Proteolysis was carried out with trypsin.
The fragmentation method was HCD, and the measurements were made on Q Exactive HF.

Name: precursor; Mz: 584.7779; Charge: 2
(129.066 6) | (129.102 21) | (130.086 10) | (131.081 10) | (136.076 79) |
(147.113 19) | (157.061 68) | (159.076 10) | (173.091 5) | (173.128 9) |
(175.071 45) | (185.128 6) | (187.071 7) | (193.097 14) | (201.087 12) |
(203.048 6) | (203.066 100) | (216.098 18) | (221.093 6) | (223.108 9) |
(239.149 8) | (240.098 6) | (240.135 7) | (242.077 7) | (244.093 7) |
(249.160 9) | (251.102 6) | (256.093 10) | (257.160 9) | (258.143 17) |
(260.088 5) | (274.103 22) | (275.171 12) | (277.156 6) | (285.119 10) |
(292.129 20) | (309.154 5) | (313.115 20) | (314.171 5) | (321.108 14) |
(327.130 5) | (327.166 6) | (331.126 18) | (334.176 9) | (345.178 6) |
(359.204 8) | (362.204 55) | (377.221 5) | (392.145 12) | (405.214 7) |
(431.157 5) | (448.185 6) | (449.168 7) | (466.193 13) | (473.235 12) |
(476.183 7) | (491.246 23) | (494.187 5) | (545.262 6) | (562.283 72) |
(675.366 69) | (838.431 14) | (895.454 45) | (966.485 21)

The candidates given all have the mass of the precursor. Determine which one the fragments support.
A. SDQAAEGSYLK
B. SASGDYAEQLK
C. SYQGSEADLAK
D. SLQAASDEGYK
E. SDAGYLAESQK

E - SDAGYLAESQK.

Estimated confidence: 99%
Identified fragments: AG internal 129.066 | y1-H2O 129.102 | y1-NH3 130.086 | imm Y 136.076 | y1 147.113 | DA-CO internal 159.076 | AE-CO internal 173.091 | a2 175.071 | LA internal 185.128 | DA internal 187.071 | GY-CO internal 193.097 | AE internal 201.087 | b2 203.066 | SQ internal 216.098 | GY internal 221.093 | DAG internal 244.093 | YL-CO internal 249.160 | b3-H2O 256.093 | y2-H2O 257.160 | y2-NH3 258.143 | b3 274.103 | y2 275.171 | YL internal 277.156 | AGY internal 292.129 | b4-H2O 313.115 | LAE internal 314.171 | b4 331.126 | GYL internal 334.176 | y3-NH3 345.178 | y3 362.204 | AGYL internal 405.214 | a5 466.193 | y4-H2O 473.235 | y4 491.246 | b5 494.187 | y5-NH3 545.262 | y5 562.283 | y6 675.366 | y7 838.431 | y8 895.454 | y9 966.485